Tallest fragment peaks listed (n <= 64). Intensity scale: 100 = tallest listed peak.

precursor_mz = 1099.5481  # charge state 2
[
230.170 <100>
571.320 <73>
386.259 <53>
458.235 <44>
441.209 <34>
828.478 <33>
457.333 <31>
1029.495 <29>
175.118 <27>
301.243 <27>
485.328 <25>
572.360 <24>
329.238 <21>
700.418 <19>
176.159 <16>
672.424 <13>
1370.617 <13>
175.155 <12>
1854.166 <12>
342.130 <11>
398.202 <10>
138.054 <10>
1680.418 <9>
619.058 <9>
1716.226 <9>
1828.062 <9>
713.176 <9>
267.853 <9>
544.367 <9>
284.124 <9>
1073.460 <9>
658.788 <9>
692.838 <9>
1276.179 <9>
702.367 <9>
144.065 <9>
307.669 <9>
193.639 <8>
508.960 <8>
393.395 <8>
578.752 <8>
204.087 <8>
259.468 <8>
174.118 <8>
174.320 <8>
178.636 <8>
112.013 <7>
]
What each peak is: {"y1 +R": 175.12, "y4 +PGE": 458.24, "y5 +L": 571.32, "y9": 1029.50, "y12 +PED": 1370.62, "b1 +[TMT6plex]-V": 329.24, "b2 +G": 386.26, "b3 +V": 485.33, "b4 +S": 572.36, "b5 +Q": 700.42, "b6 +Q": 828.48, "y4-NH3": 441.21, "a1": 301.24, "a3": 457.33, "a4": 544.37, "a5": 672.42, "internal-PGE": 284.12, "internal-PED": 342.13, "intact tag": 230.17}
Possible sequences: {"[TMT6plex]-VGVSQQPEDSQQDLPGER": 0.99}
Chemical formula: C88[13C]4H149N26[15N]O35
Precursor mass error: +0.1 ppm
Cleavages seen: 10 of 17
Protein match: Plexin-B2 (PLXNB2, O15031)
Residues: 1561-1578
Neutral mass: 2197.082 Da

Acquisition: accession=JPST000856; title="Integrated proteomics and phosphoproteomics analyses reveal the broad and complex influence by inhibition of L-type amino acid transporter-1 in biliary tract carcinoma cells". Species: Homo sapiens. Conditions of this sample: strain: KKU-213; material: biliary tract cancer cells; extract: whole proteome. The protease here was trypsin. Note that the instrument was Q Exactive.